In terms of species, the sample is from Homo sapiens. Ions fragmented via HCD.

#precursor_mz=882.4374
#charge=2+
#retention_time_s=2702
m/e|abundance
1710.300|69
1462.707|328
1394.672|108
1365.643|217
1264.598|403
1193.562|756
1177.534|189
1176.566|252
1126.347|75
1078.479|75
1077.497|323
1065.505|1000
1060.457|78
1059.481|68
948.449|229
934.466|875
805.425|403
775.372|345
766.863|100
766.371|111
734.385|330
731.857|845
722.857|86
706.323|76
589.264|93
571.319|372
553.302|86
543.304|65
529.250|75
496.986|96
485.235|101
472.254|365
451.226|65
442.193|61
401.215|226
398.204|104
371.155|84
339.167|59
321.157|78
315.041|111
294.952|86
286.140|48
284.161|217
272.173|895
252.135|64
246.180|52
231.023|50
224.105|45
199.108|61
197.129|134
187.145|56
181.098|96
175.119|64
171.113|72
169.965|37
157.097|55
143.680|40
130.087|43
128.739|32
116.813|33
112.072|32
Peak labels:
ion	m/z
y1 +R	175.119
y2 +P	272.173
y3 +E	401.215
y4 +A	472.254
y6 +YV	734.385
y7 +A	805.425
y8 +E	934.466
y9 +M	1065.505
y11 +AQ	1264.598
y12 +T	1365.643
y13 +P	1462.707
y13^2	731.857
y14^2 +S	775.372
b11	1193.562
y13-18^2	722.857
y14-18^2	766.371
y14-17^2	766.863
b2-18	197.129
b3-18	284.161
b6-18	553.302
a2	187.145
int VA	171.113
int PT-18	181.098
int PT	199.108
int TSP	286.140
int PTAQ	398.204
int PTAQM	529.250
Hits:
1) LTSPTAQMEAYVAEPR (prob. 99%)
PTMs: none
Molecular formula: C76H122N20O26S
Explained intensity: 72%
Cleavages seen: 13 of 15
Protein: NHS-like protein 2 (NHSL2, Q5HYW2)
Species: Homo sapiens